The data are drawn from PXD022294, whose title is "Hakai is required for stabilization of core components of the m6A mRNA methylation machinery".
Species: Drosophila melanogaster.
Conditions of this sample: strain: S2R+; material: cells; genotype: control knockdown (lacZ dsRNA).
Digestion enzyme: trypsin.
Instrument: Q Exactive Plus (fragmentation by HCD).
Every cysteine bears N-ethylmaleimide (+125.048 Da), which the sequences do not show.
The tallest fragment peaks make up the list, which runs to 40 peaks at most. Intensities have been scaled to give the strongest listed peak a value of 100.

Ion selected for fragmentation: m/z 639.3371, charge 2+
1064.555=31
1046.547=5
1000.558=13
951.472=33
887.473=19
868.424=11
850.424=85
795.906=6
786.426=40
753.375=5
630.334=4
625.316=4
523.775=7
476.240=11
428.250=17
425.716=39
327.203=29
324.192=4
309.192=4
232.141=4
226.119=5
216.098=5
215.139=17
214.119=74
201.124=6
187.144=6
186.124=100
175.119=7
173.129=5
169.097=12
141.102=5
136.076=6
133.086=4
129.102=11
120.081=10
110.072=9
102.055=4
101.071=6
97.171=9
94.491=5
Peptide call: NVLTPQFM[Oxidation]VGR
Probability correct: 0.99
Elemental formula: C56H92N16O16S | Mass error: -0.1 ppm | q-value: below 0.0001 | Neutral mass: 1276.660 Da
Fragment matches: 175.119 is y_1 +R; 232.141 is y_2 +G; 625.316 is y_5 +FM[Oxidation]V; 753.375 is y_6 +Q; 850.424 is y_7 +P; 425.716 is y_7 2+; 951.472 is y_8 +T; 476.240 is y_8 2+; 1064.555 is y_9 +L; 214.119 is b_2 +NV; 327.203 is b_3 +L; 428.250 is b_4 +T; 786.426 is y_7-CH4SO; 887.473 is y_8-CH4SO; 1000.558 is y_9-CH4SO; 523.775 is y_9-H2O 2+; 309.192 is b_3-H2O; 186.124 is a_2; 630.334 is precursor-H2O 2+; 187.144 is int LT-CO; 215.139 is int LT; 226.119 is int PQ; 101.071 is immonium Q; 120.081 is immonium F